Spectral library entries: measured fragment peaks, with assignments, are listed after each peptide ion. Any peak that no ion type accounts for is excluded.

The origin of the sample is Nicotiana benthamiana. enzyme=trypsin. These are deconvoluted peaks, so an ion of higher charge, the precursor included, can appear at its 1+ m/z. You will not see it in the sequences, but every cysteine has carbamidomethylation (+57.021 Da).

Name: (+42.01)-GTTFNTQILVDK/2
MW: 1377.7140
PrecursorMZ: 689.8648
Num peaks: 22
101.071 12 Imm-Q
120.081 53 Imm-F
129.102 25 y(1)-H2O
130.086 17 y(1)-NH3
147.113 35 y(1)
183.076 18 b(2)-H2O
201.087 13 b(2)
262.139 67 y(2)
284.124 100 b(3)-H2O
302.134 24 b(3)
361.208 33 y(3)
431.192 17 b(4)-H2O
474.293 44 y(4)
587.375 21 y(5)
664.294 12 b(6)
715.435 14 y(6)
816.482 38 y(7)
912.511 11 y(8)-H2O
913.500 26 y(8)-NH3
930.525 84 y(8)
1060.566 35 y(9)-NH3
1077.594 59 y(9)
Confidence: 99%

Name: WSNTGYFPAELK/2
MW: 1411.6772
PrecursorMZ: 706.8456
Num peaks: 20
120.081 44 Imm-F
129.102 21 y(1)-H2O
130.086 8 y(1)-NH3
136.076 15 Imm-Y
147.113 22 y(1)
159.091 100 Imm-W
216.098 8 int(NT)
246.123 10 a(2)
260.197 18 y(2)
274.118 18 b(2)
298.139 12 int(PAE)
411.223 9 int(PAEL)
557.329 77 y(5)
704.398 47 y(6)
867.462 18 y(7)
924.481 53 y(8)
1025.529 31 y(9)
1139.571 36 y(10)
1208.583 15 y(11)-H2O
1226.603 45 y(11)
Confidence: 99%

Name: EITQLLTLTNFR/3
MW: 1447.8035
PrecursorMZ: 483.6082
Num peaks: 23
120.081 14 Imm-F
175.119 12 y(1)
212.103 6 int(TQ-H2O)
215.139 35 a(2)
230.113 35 int(TQ)
243.134 11 b(2)
322.187 8 y(2)
326.170 14 b(3)-H2O
343.198 18 int(ITQ)
419.204 7 y(3)-NH3
436.230 25 y(3)
454.230 25 b(4)-H2O
472.241 23 b(4)
537.277 83 y(4)
557.330 8 a(5)
567.310 15 b(5)-H2O
585.324 19 b(5)
650.361 44 y(5)
733.397 18 y(6)-H2O
751.409 100 y(6)
846.481 12 y(7)-H2O
864.495 11 y(7)
959.567 13 y(8)-H2O
Confidence: 99%